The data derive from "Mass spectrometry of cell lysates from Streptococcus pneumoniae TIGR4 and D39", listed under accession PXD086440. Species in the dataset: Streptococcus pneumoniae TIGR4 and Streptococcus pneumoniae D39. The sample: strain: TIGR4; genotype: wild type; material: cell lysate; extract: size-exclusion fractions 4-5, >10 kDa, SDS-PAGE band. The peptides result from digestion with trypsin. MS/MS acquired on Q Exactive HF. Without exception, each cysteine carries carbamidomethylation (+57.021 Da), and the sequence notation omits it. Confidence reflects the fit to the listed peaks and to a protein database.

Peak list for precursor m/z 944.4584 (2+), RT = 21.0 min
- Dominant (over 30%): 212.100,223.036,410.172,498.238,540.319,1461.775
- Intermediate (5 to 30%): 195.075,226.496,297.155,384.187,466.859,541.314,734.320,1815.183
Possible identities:
  NPSQAVTEETYQPQAPK | 0.60
Precursor neutral mass: 1886.902 Da
What each peak is: y5 540.319 | b4-NH3 410.172 | b5 498.238 | b2 212.100 | internal PQA 297.155 | internal PSQA 384.187 | b2-NH3 195.075